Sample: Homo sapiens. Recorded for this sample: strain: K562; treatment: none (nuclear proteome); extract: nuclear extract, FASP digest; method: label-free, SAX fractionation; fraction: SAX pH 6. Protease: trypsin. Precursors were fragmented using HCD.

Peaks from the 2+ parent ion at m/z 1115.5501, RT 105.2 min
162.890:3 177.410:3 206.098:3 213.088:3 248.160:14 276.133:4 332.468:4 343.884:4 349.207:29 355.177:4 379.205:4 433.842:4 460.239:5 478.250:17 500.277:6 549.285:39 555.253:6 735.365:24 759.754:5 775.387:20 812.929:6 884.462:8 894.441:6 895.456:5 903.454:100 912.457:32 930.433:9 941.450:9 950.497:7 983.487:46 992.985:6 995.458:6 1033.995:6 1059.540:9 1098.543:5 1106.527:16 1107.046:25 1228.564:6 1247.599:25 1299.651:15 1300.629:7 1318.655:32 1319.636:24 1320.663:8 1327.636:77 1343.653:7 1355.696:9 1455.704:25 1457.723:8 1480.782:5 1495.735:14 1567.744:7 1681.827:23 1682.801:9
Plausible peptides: {"LKEEFQHAMGGVPAWAETTK": "confident"}
Modifications: none; Calculated mass: 2229.0888 Da; Matched intensity: 82%; From protein: U3 small nucleolar RNA-associated protein 18 homolog (UTP18, Q9Y5J1); Species: Homo sapiens; Order not fixed by the main ion series: L1-E3, F5-Q6, M9-G10, P13-A14, T19-K20
Fragment ions: 248.16: y2, 349.21: y3, 478.25: y4, 549.29: y5, 735.37: y6, 903.45: y8, 1059.54: y10, 1247.60: y12, 1318.66: y13, 1455.70: y14, 930.43: y17^2, 500.28: b4, 775.39: b6, 912.46: b7, 983.49: b8, 1228.56: b11, 1327.64: b12, 1495.74: b14, 1681.83: b15, 941.45: b17^2, 460.24: y4-H2O, 1098.54: y11-H2O, 1300.63: y13-H2O, 894.44: b7-H2O, 1034.00: b19-NH3^2, 884.46: a7, 1299.65: a12, 1106.53: prec-H2O^2, 1107.05: prec-NH3^2, 276.13: int FQ, 355.18: int PAW, 555.25: int PAWAE